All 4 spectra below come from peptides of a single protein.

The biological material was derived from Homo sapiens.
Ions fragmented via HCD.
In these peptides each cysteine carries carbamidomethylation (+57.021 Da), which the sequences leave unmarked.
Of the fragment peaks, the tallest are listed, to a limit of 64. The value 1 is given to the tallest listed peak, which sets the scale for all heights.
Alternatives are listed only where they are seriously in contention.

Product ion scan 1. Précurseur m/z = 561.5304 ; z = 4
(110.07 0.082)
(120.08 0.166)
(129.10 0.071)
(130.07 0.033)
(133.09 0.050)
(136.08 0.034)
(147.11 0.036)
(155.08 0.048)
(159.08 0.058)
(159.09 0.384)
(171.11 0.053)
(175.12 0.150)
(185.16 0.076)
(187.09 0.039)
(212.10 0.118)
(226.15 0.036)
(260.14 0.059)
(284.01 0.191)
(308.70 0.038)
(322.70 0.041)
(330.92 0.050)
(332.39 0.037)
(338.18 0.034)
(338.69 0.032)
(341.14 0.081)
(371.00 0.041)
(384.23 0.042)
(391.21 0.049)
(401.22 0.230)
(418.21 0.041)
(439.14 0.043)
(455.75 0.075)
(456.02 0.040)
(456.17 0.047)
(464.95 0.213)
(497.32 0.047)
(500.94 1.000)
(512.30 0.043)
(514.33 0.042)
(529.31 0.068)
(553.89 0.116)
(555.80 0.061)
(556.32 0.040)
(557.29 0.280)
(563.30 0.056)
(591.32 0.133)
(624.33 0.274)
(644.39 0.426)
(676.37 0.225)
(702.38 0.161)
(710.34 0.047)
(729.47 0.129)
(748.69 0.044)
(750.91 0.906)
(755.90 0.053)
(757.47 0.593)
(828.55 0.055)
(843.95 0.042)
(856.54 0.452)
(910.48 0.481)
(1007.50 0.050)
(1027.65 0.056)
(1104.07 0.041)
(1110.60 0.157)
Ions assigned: y1 (175.12), y3 (401.22), y4 (529.31), y5 (676.37), y5++ (338.69), y7 (910.48), y7++ (455.75), y8++ (512.30), y9 (1110.60), y9++ (555.80), y10++ (624.33), y12++ (702.38), y13++ (750.91), y13+++ (500.94), y14++ (843.95), b2 (212.10), b3 (341.14), b4 (456.17), y17-H2O++ (1007.50), b4-NH3 (439.14), internal PG (155.08), internal KP (226.15), internal PGVH (391.21), internal PGVHSL (591.32), immonium H (110.07), immonium F (120.08), immonium W (159.09)
ID: PNEDTWPGVHSLPHFKPER
Est. probability: 0.99
Other contenders: none found

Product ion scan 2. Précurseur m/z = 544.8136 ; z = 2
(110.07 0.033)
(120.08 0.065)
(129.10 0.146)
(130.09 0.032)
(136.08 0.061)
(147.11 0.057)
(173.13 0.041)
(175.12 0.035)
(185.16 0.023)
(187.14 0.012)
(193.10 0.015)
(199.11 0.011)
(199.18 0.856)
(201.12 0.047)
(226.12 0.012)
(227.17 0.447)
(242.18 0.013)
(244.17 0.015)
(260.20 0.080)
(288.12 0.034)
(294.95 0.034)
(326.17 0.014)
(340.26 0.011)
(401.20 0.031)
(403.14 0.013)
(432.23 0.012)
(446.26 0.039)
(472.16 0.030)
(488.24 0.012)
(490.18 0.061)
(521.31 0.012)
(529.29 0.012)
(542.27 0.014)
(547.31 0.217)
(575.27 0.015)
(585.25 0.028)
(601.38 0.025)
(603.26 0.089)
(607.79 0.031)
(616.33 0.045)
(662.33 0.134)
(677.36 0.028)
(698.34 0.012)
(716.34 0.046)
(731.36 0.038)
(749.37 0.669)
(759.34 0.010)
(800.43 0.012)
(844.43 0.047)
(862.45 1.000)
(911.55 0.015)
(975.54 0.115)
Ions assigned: y1 (147.11), y2 (260.20), y4 (446.26), y5 (547.31), y6 (662.33), y7 (749.37), y8 (862.45), y9 (975.54), b2 (227.17), b3 (340.26), y1-H2O (129.10), y1-NH3 (130.09), y2-H2O (242.18), y5-H2O (529.29), y7-H2O (731.36), y8-H2O (844.43), a2 (199.18), internal IS-CO (173.13), internal IS (201.12), internal TGE (288.12), internal TGEL (401.20), internal DTGE (403.14)
ID: LLISDTGELK
Est. probability: 0.99
Other contenders: none found

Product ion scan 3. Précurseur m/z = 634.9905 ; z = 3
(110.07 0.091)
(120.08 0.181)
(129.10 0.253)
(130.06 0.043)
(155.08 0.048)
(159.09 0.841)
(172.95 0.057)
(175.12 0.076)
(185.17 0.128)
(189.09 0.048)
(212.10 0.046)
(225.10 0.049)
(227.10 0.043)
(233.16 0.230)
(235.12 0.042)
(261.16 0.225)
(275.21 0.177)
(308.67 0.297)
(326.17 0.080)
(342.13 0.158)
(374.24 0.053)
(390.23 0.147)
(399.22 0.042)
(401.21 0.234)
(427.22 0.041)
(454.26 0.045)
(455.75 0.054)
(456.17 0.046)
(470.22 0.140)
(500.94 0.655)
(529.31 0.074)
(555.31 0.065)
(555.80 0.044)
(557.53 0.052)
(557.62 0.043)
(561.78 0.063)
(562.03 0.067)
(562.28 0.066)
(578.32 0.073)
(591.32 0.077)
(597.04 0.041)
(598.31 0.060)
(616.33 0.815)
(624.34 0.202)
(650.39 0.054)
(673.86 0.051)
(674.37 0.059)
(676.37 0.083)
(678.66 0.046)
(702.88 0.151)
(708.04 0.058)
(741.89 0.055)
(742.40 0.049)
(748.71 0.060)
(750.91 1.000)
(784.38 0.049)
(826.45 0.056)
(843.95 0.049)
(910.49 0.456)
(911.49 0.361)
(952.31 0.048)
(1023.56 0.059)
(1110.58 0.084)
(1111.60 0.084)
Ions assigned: y1 (175.12), y3 (401.21), y4 (529.31), y5 (676.37), y7 (910.49), y7++ (455.75), y8 (1023.56), y9 (1110.58), y9++ (555.80), y10++ (624.34), y13++ (750.91), y13+++ (500.94), y14++ (843.95), y13-H2O++ (741.89), y13-NH3++ (742.40), a2 (189.09), internal PGVHSL (591.32), immonium H (110.07), immonium F (120.08), immonium W (159.09)
ID: DTWPGVHSLPHFKPER
Est. probability: 0.99
Other contenders: none found

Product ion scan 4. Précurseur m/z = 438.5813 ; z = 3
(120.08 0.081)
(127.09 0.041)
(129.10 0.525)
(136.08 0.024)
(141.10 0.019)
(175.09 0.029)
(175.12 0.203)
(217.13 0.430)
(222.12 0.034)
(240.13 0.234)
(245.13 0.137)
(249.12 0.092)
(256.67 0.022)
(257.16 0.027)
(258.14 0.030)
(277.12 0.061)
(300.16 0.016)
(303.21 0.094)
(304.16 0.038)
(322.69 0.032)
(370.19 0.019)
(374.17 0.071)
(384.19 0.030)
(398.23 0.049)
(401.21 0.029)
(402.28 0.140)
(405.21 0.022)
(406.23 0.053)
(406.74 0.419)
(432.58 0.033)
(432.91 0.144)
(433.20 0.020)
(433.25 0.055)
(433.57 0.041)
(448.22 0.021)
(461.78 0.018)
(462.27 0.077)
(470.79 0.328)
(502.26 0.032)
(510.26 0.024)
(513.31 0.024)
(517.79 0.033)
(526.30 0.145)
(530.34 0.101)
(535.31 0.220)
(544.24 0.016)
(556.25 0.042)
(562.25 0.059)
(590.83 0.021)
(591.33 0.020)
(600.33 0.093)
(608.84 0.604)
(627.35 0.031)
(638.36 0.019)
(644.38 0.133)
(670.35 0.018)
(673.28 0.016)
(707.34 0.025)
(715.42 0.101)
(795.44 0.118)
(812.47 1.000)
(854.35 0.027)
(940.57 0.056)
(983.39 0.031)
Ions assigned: y1 (175.12), y2 (303.21), y3 (402.28), y4 (530.34), y5 (644.38), y5++ (322.69), y6 (715.42), y7 (812.47), y7++ (406.74), y8 (940.57), y8++ (470.79), y9++ (535.31), y10++ (608.84), y10+++ (406.23), b2 (245.13), b3 (374.17), b4 (502.26), b5++ (300.16), b6 (670.35), y4-NH3 (513.31), y4-NH3++ (257.16), y5-NH3 (627.35), y7-NH3 (795.44), y7-NH3++ (398.23), y8-NH3++ (462.27), y9-H2O++ (526.30), y10-NH3++ (600.33), b7-NH3++ (384.19), b8-NH3++ (448.22), a2 (217.13), precursor-H2O+++ (432.58), precursor-NH3+++ (432.91), internal EK-H2O (240.13), internal FE-CO (249.12), internal EK (258.14), internal FE (277.12), internal FEK (405.21), internal PANQV (510.26), internal PANQVK (638.36), immonium F (120.08)
ID: PFEKPANQVKR
Est. probability: 0.99
Other contenders: none found

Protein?
Cyclin-dependent kinase 14 (CDK14, O94921).

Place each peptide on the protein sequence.
PFEKPANQVKR (82-92), LLISDTGELK (262-271), PNEDTWPGVHSLPHFKPER (352-370), DTWPGVHSLPHFKPER (355-370).

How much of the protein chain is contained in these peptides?
They cover 9% of the protein, 40 of its 469 residues.